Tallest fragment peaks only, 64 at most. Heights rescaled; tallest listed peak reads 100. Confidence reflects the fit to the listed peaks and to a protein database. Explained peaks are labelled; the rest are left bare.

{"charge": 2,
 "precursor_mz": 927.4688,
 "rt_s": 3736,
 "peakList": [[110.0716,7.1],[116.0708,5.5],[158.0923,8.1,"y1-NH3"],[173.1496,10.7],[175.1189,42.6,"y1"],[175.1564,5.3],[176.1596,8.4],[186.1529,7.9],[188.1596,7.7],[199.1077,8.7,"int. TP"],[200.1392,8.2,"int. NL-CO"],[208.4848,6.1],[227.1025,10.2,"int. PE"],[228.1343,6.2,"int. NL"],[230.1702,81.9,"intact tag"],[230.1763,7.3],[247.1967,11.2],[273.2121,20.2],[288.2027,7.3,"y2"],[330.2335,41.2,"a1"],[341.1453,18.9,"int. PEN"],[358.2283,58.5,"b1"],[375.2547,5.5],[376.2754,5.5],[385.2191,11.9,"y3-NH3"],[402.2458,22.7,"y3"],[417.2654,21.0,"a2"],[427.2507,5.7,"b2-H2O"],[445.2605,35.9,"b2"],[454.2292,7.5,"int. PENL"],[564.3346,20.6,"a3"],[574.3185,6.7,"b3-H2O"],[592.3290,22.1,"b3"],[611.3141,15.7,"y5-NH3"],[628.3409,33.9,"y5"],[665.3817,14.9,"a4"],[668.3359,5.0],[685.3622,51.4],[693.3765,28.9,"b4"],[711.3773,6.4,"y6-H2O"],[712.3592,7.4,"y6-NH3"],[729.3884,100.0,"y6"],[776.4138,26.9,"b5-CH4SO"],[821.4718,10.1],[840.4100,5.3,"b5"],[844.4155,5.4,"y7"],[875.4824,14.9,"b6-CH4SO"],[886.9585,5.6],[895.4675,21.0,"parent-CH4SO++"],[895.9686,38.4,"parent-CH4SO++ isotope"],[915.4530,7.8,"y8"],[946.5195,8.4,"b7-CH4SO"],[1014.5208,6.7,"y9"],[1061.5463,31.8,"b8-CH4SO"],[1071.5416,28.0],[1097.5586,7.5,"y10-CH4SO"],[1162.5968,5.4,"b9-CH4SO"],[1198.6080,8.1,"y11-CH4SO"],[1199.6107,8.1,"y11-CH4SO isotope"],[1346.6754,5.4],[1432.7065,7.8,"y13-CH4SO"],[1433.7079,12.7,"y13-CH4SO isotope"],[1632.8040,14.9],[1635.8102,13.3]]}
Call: (+229.16)-QSFTM(+15.99)VADTPENLR - 0.99
Chemical formula: C76[13C]4H129N20[15N]O27S
Mass error: +2.1 ppm
Cleavages seen: 12 of 13
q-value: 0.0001
Order not fixed by the main ion series: P10-E11

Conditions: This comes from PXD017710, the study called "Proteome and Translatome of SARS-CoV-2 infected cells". The specimen is from Homo sapiens. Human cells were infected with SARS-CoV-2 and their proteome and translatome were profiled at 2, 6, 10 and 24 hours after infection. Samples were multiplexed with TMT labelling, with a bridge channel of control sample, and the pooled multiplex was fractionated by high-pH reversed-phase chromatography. Recorded for this sample: run type: fraction series; material: cells; fraction: 3. The proteins had been digested by trypsin. Acquisition details: instrument Q Exactive HF, fragmentation HCD.